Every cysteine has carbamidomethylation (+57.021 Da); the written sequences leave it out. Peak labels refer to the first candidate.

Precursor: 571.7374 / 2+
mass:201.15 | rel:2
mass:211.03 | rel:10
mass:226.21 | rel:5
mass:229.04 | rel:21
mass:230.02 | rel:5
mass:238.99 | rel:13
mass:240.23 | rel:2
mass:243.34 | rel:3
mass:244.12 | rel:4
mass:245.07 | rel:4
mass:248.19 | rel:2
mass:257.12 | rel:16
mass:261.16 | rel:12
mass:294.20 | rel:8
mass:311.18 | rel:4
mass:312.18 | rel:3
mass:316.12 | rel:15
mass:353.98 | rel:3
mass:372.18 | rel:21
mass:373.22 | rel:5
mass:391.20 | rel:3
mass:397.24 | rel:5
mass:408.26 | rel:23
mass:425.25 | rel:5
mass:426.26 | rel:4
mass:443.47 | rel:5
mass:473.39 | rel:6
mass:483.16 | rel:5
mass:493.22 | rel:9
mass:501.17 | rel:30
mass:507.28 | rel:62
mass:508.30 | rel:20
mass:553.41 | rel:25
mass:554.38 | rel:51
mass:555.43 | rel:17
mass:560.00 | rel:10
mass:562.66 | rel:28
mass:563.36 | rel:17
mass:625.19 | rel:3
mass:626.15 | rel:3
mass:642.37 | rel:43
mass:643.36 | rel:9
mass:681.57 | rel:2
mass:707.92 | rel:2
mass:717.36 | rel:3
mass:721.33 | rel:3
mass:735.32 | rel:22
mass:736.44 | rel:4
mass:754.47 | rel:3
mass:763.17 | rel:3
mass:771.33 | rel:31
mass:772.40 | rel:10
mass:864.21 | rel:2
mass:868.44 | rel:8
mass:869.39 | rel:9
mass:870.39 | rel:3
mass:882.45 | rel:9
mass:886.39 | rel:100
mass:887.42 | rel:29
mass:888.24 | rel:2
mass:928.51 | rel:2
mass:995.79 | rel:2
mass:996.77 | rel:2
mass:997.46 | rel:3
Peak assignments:
- 229.04: a2
- 238.99: b2-H2O
- 244.12: y2-NH3
- 257.12: b2
- 261.16: y2
- 372.18: b3
- 373.22: b3 13C
- 391.20: y3-NH3
- 408.26: y3
- 483.16: b4-H2O
- 493.22: y8^2+
- 501.17: b4
- 562.66: precursor-H2O^2+
- 642.37: y5
- 643.36: y5 13C
- 717.36: b6-H2O
- 735.32: b6
- 736.44: b6 13C
- 771.33: y6
- 772.40: y6 13C
- 868.44: y7-H2O
- 869.39: y7-NH3
- 870.39: y7-NH3 13C
- 882.45: b7
- 886.39: y7
- 887.42: y7 13C
Putative peptide: (ac)-DVDEAYM(ox)NK
Posterior probability: 0.85
PTMs: acetylation on the N-terminus and oxidation on M7
Protein: Keratin, type II cytoskeletal 8 (KRT8, P05787)

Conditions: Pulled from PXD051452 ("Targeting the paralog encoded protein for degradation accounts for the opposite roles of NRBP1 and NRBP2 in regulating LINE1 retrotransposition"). Species of origin: Homo sapiens. Experimental condition: strain: MCF-7; material: cells; extract: immunoprecipitate, in-gel trypsin digest. The digestion used trypsin. Fragment tolerance: 0.5 m/z.